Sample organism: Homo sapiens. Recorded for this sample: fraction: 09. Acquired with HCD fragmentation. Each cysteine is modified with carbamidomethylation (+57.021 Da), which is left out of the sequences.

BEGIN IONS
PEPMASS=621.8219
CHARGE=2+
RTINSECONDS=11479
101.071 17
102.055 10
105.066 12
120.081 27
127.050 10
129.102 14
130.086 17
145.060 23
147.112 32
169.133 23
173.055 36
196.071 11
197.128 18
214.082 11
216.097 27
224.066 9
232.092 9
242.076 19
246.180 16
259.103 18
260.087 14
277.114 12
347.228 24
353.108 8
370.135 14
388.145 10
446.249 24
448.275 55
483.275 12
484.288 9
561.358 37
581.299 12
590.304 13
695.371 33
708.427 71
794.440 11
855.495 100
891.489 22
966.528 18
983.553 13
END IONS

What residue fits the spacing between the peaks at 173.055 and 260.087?
Measured gap 87.032 versus residue mass 87.032: a match to serine (S).

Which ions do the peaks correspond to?
  147.112 y1 +K
  246.180 y2 +V
  347.228 y3 +T
  448.275 y4 +T
  561.358 y5 +I
  708.427 y6 +F
  855.495 y7 +F
  983.553 y8 +Q
  173.055 b2 +N[Deamidated]G
  260.087 b3 +S
  388.145 b4 +Q
  129.102 y1-H2O
  130.086 y1-NH3
  966.528 y8-NH3
  483.275 y8-H2O++
  242.076 b3-H2O
  370.135 b4-H2O
  145.060 a2
  232.092 a3
  216.097 int. SQ
  101.071 imm(Q)
  120.081 imm(F)

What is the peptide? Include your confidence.
N[Deamidated]GSQFFITTVK
Estimated confidence: very strong